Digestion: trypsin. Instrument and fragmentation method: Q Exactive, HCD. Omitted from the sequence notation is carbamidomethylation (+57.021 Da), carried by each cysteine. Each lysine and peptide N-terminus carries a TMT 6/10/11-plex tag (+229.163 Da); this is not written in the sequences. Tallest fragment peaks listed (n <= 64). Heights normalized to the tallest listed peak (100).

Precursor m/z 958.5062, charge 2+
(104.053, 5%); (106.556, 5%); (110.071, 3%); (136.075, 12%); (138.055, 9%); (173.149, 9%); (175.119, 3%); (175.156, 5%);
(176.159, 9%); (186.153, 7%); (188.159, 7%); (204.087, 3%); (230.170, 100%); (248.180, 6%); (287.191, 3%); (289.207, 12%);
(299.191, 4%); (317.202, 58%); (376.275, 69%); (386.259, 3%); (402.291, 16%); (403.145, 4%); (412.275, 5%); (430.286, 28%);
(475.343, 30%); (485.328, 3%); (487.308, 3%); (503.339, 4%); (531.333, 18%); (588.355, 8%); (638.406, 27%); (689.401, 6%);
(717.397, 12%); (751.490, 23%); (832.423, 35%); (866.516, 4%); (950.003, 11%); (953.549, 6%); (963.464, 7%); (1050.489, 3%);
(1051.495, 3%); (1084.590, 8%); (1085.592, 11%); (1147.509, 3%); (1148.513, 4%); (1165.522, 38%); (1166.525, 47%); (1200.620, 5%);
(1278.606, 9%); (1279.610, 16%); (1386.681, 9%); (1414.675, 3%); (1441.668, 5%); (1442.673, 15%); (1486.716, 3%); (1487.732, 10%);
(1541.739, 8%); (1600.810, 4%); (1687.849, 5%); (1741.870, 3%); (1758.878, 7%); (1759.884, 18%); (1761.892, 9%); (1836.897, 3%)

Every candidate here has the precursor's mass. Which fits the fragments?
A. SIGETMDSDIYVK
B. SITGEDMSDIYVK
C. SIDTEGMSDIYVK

B fits best.

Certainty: 0.99
Explained peaks:
mz,ion
230.170,cleaved tag
376.275,y_1
317.202,b_1
1166.525,b_9 13C
1165.522,b_9
832.423,b_6
475.343,y_2
430.286,b_2
638.406,y_3
751.490,y_4
531.333,b_3
402.291,a_2
717.397,b_5
289.207,a_1
136.075,immonium Y
1278.606,b_10
588.355,b_4
1084.590,y_7
963.464,b_7
953.549,y_6
689.401,a_5
1441.668,b_11
412.275,b_2-H2O
104.053,immonium M
866.516,y_5
1148.513,b_9-H2O 13C
403.145,int TGED
503.339,a_3
1051.495,b_8 13C
1147.509,b_9-H2O
1050.489,b_8
1486.716,y_11